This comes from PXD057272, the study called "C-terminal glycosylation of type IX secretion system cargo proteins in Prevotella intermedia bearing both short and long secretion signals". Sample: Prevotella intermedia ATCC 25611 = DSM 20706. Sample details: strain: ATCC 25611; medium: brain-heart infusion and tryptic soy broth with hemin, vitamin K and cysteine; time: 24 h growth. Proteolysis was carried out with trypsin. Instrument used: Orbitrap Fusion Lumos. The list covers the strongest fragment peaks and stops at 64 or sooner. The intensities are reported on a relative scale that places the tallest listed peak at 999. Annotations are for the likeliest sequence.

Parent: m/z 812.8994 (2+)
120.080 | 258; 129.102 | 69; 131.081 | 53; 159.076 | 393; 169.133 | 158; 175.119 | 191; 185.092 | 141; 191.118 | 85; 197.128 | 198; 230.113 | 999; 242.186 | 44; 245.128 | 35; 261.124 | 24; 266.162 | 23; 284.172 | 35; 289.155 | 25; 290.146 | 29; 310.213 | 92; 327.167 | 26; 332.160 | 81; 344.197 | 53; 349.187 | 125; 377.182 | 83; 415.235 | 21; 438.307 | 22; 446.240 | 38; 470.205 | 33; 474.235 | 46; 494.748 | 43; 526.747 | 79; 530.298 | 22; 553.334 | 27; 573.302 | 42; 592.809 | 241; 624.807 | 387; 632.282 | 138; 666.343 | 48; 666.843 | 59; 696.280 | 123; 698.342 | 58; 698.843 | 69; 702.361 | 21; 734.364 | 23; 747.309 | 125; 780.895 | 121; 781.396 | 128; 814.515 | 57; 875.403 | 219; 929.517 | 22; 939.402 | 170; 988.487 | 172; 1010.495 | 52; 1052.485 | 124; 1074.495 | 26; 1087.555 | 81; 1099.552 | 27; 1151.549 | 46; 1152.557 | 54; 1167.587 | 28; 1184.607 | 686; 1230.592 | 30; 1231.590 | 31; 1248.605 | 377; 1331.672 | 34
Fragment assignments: {"y1 +R": 175.119, "y2 +D": 290.146, "y5 +C[+57.0215]M[+15.9949]V": 696.280, "y7 +KD": 939.402, "y7(2+)": 470.205, "y8 +I": 1052.485, "y8(2+)": 526.747, "y9 +V": 1151.549, "y10 +P": 1248.605, "y10(2+)": 624.807, "y11(2+) +F": 698.342, "b2 +SA": 159.076, "b3 +A": 230.113, "b4 +F": 377.182, "b5 +P": 474.235, "b6 +V": 573.302, "b9 +IKD": 929.517, "y5-CH4SO": 632.282, "y6-CH4SO": 747.309, "y7-CH4SO": 875.403, "y8-CH4SO": 988.487, "y8-CH4SO(2+)": 494.748, "y9-CH4SO": 1087.555, "y10-CH4SO": 1184.607, "y10-H2O": 1230.592, "y10-NH3": 1231.590, "y10-CH4SO(2+)": 592.809, "y11-CH4SO": 1331.672, "y11-CH4SO(2+)": 666.343, "a2": 131.081, "a4": 349.187, "a5": 446.240, "prec-CH4SO(2+)": 780.895, "PV-CO internal": 169.133, "PV internal": 197.128, "IK internal": 242.186, "FP internal": 245.128, "PVI internal": 310.213, "FPV internal": 344.197, "AFPV internal": 415.235, "PVIK internal": 438.307, "PVIKD internal": 553.334, "imm(F)": 120.080, "y11-CH4SO(2+)+i": 666.843, "y11(2+)+i": 698.843, "prec-CH4SO(2+)+i": 781.396, "y9+i": 1152.557}
Ranking:
1) SAAFPVIKDC[+57.0215]M[+15.9949]VDR [90%]
Modifications: carbamidomethylation on C10 and oxidation on M11; Precursor error: +5.7 ppm; Bonds covered: 9 of 13